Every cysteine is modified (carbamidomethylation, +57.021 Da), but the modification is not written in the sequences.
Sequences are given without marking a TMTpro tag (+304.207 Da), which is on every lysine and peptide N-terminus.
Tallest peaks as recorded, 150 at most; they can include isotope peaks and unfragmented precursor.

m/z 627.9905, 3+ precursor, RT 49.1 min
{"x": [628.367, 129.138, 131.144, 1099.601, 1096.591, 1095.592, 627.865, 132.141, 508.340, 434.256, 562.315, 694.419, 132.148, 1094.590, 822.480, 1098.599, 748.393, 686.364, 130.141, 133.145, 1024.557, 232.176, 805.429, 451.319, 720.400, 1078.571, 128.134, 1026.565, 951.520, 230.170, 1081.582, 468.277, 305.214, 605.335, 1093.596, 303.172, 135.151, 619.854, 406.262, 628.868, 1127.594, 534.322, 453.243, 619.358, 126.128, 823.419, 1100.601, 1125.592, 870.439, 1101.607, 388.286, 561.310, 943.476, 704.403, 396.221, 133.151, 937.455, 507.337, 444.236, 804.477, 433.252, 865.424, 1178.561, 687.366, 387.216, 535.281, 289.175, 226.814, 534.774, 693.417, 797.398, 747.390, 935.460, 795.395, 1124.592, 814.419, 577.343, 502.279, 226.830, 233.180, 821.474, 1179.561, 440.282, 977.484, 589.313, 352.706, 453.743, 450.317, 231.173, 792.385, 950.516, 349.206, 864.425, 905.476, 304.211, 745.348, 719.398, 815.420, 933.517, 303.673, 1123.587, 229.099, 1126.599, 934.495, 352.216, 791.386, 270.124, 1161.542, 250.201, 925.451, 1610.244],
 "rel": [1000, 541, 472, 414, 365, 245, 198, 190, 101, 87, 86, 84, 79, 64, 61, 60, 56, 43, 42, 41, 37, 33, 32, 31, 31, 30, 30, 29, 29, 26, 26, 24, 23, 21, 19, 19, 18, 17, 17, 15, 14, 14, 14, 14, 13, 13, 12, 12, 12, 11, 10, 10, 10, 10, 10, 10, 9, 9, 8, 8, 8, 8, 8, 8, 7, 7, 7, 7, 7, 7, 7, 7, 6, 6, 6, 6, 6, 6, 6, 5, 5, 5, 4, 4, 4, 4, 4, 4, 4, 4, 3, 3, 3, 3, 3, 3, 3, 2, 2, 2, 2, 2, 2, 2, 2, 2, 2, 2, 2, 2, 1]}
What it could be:
- YHVSNYQPSPMVR (prob. 90%)
Modified residues: only the fixed ones | Formula: C78[13C]7H129N21[15N]2O23S | Share of listed intensity explained: 33% | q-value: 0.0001 | Measured neutral mass: 1880.950 Da | Stretches of unproven order: P10-R13
Explained peaks: y4 at 502.279, y5 at 589.313, y6 at 686.364, y7 at 814.419, y8 at 977.484, y10 at 1178.561, b1 at 468.277, b2 at 605.335, b2 2+ at 303.172, b3 at 704.403, b3 2+ at 352.706, b4 2+ at 396.221, b5 at 905.476, b5 2+ at 453.243, b6 2+ at 534.774, y7-NH3 at 797.398, y10-NH3 at 1161.542, b4-H2O 2+ at 387.216, b5-H2O 2+ at 444.236, a1 at 440.282, a2 at 577.343, intact tag at 305.214, reporter at 126.128, reporter at 128.134, reporter at 129.138, reporter at 130.141, reporter at 131.144, reporter at 132.141, reporter at 132.148, reporter at 133.145, reporter at 133.151, reporter at 135.151, b2 2+ iso1 at 303.673, b5 2+ iso1 at 453.743, y6 iso1 at 687.366, y7 iso1 at 815.420, y10 iso1 at 1179.561

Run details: The digesting enzyme was trypsin. Source instrument: Orbitrap Fusion Lumos.